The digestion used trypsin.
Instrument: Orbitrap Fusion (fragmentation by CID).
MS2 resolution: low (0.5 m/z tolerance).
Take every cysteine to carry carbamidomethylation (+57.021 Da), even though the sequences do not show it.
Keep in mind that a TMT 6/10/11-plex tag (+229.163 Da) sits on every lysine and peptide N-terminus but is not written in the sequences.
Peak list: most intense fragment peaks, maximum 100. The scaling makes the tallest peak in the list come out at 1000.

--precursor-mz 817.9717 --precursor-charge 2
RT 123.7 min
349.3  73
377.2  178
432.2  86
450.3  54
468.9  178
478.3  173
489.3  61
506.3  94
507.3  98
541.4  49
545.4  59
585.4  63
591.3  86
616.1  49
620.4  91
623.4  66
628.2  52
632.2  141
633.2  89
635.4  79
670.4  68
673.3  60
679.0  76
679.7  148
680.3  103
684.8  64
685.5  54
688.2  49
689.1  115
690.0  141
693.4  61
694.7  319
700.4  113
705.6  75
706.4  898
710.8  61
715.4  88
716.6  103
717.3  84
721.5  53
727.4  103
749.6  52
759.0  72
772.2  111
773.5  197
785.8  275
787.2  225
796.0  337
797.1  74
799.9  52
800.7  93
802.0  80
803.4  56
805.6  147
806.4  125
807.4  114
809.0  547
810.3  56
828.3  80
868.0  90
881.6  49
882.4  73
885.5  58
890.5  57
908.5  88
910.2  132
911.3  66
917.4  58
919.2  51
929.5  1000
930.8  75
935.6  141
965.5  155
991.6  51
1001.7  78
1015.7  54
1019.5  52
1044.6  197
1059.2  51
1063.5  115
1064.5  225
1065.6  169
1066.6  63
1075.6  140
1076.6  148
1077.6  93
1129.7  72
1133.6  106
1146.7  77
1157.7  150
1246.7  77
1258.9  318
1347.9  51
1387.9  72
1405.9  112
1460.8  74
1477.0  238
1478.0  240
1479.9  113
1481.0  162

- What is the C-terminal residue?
  Arginine (R)

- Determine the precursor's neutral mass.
  Taking the proton mass 1.00728 off the m/z and then multiplying by 2 gives 1633.929 Da.

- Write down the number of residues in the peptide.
  Its length is 13 residues.

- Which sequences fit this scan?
  1) FTIDTTGPALTLR (prob. 0.99)

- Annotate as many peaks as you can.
  670.4,y6
727.4,y7
929.5,y9
1157.7,y11
1258.9,y12
377.2,b1
478.3,b2
591.3,b3
706.4,b4
807.4,b5
908.5,b6
965.5,b7
1133.6,b9
1246.7,b10
1460.8,b12
890.5,b6-H2O
349.3,a1
450.3,a2
1044.6,y10 or b8-H2O
809.0,prec-H2O++

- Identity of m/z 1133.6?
  m/z 1133.6 is assigned as b9, that is, the first 9 residues (FTIDTTGPA), charge 1+.

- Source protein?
  Versican core protein (PAPYR_7344, A0ABQ8UJ07), residues 2499 to 2511 (shared; other genes: 1).